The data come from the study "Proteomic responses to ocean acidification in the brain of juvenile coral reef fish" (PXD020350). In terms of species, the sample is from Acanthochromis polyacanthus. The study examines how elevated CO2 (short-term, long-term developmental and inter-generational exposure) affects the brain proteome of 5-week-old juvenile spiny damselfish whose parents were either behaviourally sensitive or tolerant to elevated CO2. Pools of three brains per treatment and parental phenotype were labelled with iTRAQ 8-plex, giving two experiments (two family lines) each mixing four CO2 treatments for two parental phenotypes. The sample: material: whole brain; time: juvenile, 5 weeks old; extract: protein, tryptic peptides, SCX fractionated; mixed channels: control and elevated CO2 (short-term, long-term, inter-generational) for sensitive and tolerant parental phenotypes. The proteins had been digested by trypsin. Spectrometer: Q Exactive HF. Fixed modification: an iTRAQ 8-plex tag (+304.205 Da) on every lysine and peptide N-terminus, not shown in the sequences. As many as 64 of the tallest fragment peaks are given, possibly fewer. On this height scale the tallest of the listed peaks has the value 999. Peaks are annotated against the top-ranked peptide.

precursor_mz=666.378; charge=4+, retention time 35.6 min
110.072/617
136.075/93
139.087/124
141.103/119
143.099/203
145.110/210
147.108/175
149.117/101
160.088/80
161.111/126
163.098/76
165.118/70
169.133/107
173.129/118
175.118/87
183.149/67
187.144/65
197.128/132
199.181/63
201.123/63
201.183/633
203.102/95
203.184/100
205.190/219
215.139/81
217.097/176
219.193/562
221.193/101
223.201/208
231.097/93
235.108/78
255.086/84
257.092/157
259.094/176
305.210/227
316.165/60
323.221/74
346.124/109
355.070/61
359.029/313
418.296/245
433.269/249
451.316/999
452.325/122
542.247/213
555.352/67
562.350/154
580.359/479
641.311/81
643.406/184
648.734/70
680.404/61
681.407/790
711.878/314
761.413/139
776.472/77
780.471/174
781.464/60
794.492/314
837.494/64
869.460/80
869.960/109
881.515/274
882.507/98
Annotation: 451.316 (y1 +K) | 580.359 (y2 +E) | 681.407 (y3 +T) | 794.492 (y4 +L) | 433.269 (b2 +GA) | 643.406 (b4 +PL) | 780.471 (b5 +H) | 881.515 (b6 +T) | 711.878 (b11 2+) | 761.413 (b12 2+ +V) | 562.350 (y2-H2O) | 869.460 (b14-H2O 2+) | 169.133 (internal PV-CO) | 173.129 (internal VT-CO) | 187.144 (internal LT-CO) | 197.128 (internal PV) | 201.123 (internal VT) | 203.102 (internal TE-CO) | 215.139 (internal LT) | 217.097 (internal FS-H2O) | 231.097 (internal TE) | 235.108 (internal FS) | 346.124 (internal TED) | 542.247 (internal PVTED) | 641.311 (internal PVTEDV) | 110.072 (imm H) | 305.210 (whole tag) | 869.960 (b14-H2O 2+ iso1)
Peptide: GAPLHTPVTEDVFSILTEK, probability 0.99
Modified residues: only the fixed ones; Bonds covered: 10 of 18; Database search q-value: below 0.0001; Precursor neutral mass: 2661.483 Da; Order not shown by the fragments: G1-A2, P3-L4, P7-D11, F13-I15